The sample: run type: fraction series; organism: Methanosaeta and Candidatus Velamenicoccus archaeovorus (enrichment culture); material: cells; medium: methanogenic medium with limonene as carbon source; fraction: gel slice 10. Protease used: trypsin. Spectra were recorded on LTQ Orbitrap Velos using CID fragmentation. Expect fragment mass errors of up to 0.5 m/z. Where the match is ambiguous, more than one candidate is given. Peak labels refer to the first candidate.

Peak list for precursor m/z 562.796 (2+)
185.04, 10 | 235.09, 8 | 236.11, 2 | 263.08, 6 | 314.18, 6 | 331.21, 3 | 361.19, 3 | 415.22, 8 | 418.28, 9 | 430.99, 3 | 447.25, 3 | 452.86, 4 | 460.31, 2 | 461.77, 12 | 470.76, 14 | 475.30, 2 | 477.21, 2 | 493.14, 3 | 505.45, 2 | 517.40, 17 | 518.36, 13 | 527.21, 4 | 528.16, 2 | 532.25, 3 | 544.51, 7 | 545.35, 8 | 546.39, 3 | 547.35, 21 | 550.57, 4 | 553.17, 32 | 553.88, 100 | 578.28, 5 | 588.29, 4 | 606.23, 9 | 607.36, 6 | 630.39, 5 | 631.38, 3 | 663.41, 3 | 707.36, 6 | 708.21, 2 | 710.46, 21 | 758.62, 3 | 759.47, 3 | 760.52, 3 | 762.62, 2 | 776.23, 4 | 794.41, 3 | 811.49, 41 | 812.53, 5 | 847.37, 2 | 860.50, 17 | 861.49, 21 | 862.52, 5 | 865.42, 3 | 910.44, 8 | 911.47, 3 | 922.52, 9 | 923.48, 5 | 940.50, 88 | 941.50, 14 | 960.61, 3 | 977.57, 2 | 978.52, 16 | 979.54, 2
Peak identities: y3 +AIK = 331.21, y4 +S = 418.28, y5 +E = 547.35, y6 +Y = 710.46, y7 +T = 811.49, y8 +E = 940.50, y8^2 = 470.76, b2 +AI = 185.04, b3 +E = 314.18, b4 +T = 415.22, b5 +Y = 578.28, b6 +E = 707.36, b8 +SA = 865.42, b9 +I = 978.52, y8-H2O = 922.52, y8-H2O^2 = 461.77, b8-H2O = 847.37, parent-H2O^2 = 553.88, b6 M+1 = 708.21, y7 M+1 = 812.53, y8 M+1 = 941.50, b9 M+1 = 979.54
Putative IDs:
1) AIETYESAIK - 0.99
Modifications: none | Molecular formula: C50H81N11O18 | Calculated monoisotopic mass: 1123.5761 Da | Order taken from the database: A1-I2